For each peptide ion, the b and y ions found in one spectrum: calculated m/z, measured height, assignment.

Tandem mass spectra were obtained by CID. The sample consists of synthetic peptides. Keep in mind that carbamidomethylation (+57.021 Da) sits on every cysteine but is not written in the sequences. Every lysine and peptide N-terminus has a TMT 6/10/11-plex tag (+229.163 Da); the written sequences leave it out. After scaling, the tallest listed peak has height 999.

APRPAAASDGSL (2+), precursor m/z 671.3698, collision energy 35
301.207	40	b1
476.282	20	b8++
533.796	999	b9++
554.361	30	b3
562.307	50	b10++
605.823	150	b11++
788.378	20	y9
864.525	10	b7
951.557	10	b8
1041.532	90	y11
1066.584	10	b9
1123.606	10	b10

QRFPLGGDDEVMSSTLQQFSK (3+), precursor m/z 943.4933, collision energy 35
358.229	20	b1
376.276	170	y1
433.750	30	y5++
436.271	10	b5++
463.308	150	y2
464.782	30	b6++
490.292	30	y6++
514.330	20	b2
540.816	20	y7++
550.806	110	b8++
608.320	30	b9++
610.376	170	y3
627.848	30	y9++
661.398	40	b3
672.841	110	b10++
693.368	20	y10++
738.435	160	y4
742.903	60	y11++
758.451	50	b4
807.424	30	y12++
831.411	80	b13++
864.937	100	y13++
866.493	270	y5
871.535	60	b5
874.927	20	b14++
922.451	999	y14++
925.451	320	b15++
928.557	150	b6
950.962	20	y15++
979.577	90	y6
981.993	70	b16++
985.578	30	b7
1036.014	20	y17++
1046.023	290	b17++
1080.625	70	y7
1084.541	60	y18++
1100.605	50	b8
1110.052	230	b18++
1158.075	20	y19++
1167.657	60	y8
1215.632	60	b9
1227.102	80	b20++
1236.125	40	y20++
1254.689	80	y9
1344.675	30	b10
1385.730	40	y10
1443.743	30	b11
1484.798	20	y11
1574.783	20	b12
1613.841	40	y12
1661.815	10	b13
1728.868	90	y13

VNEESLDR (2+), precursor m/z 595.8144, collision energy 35
175.119	220	y1
290.146	20	y2
329.239	160	b1
403.230	20	y3
443.282	100	b2
490.262	519	y4
572.324	390	b3
619.305	230	y5
701.367	559	b4
748.347	50	y6
788.399	220	b5
862.390	260	y7
901.483	160	b6
1016.510	999	b7

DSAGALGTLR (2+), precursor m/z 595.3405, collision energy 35
175.119	110	y1
288.203	50	y2
315.700	10	y6++
344.211	50	y7++
345.197	480	b1
389.251	20	y3
432.229	210	b2
446.272	120	y4
503.266	140	b3
559.356	130	y5
560.288	210	b4
630.393	150	y6
631.325	759	b5
687.415	280	y7
744.409	539	b6
758.452	280	y8
801.430	370	b7
845.484	999	y9
902.478	500	b8
1015.562	240	b9

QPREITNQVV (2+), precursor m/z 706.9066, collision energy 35
358.229	80	b1
455.282	10	b2
477.782	10	b6++
534.804	60	b7++
598.833	999	b8++
648.367	420	b9++
740.425	20	b4
853.509	20	b5
954.557	20	b6
1055.584	150	y9
1068.600	30	b7
1196.658	40	b8

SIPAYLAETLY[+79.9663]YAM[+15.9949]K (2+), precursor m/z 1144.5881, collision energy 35
376.276	80	y1
430.286	170	b2
523.311	20	y2
594.348	30	y3
598.376	60	b4
672.311	40	y8++
757.412	70	y4
761.440	90	b5
764.372	30	y10++
845.904	20	y11++
874.524	170	b6
881.422	20	y12++
929.949	20	y13++
945.561	130	b7
986.491	30	y14++
1000.441	120	y5
1074.603	160	b8
1113.525	999	y6
1175.651	70	b9
1214.573	120	y7
1288.735	60	b10
1343.616	30	y8
1414.653	90	y9
1527.737	60	y10
1531.765	40	b11
1690.800	40	y11
1694.828	20	b12
1761.837	40	y12
1765.865	30	b13
1858.890	180	y13
1912.901	40	b14
1971.974	20	y14

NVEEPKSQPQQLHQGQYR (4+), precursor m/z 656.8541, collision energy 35
344.213	30	b1
394.694	90	y6++
443.282	50	b2
451.236	40	y7++
466.241	10	y3
523.262	210	y4
572.324	120	b3
578.342	200	b6++
579.294	40	y9++
621.858	130	b7++
627.821	130	y10++
642.017	340	y14+++
651.321	80	y5
685.031	100	y15+++
685.888	999	b8++
691.850	20	y11++
701.367	310	b4
720.392	30	b15+++
728.045	50	y16+++
761.068	30	y17+++
763.078	80	b16+++
788.380	360	y6
798.419	240	b5
817.432	130	b17+++
862.473	330	b11++
901.464	120	y7
919.015	310	b12++
962.521	20	y14++
987.544	30	b13++
1029.522	60	y8
1141.098	10	y17++
1157.581	20	y9
1254.634	30	y10
1370.768	10	b8

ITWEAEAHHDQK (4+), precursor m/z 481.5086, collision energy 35
298.498	10	y5+++
322.177	40	y6+++
343.254	40	b1
365.191	20	y7+++
376.276	40	y1
378.714	90	y4++
388.870	360	y8+++
431.884	40	y9+++
444.302	200	b2
447.243	90	y5++
473.900	30	b10+++
493.911	20	y10+++
504.334	40	y2
516.586	30	b11+++
547.283	350	y7++
582.802	999	y8++
584.303	150	b8++
619.361	30	y3
630.381	260	b3
647.323	210	y9++
652.833	20	b9++
710.346	10	b10++
756.420	20	y4
759.424	180	b4
830.461	30	b5

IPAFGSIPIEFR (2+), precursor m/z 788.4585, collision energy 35
322.187	100	y2
343.254	330	b1
511.344	20	b3
617.335	40	y11++
658.413	30	b4
661.367	70	y5
715.434	20	b5
774.451	10	y6
802.466	20	b6
861.483	10	y7
915.550	90	b7
918.504	60	y8
1065.573	40	y9
1125.687	10	b9
1136.610	20	y10
1233.663	999	y11
1254.729	110	b10
1401.798	10	b11

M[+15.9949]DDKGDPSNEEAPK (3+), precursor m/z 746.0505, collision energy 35
376.276	16	y1
473.328	98	y2
492.233	33	b2
544.366	49	y3
568.787	999	b6++
607.260	49	b3
673.408	33	y4
717.850	16	b9++
782.372	33	b10++
815.446	131	y11++
846.893	49	b11++
872.960	82	y12++
882.412	65	b12++
916.494	16	y6
1100.578	524	y8

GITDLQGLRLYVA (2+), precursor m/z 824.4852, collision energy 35
287.192	71	b1
400.276	119	b2
501.323	71	b3
592.353	143	b9++
616.350	999	b4
621.372	48	y5
648.896	107	b10++
729.434	119	b5
730.427	619	b11++
734.456	24	y6
779.961	690	b12++
791.477	166	y7
857.493	166	b6
914.514	119	b7
919.536	71	y8
1027.599	71	b8
1032.620	856	y9
1147.647	59	y10
1248.695	119	y11
1361.779	24	y12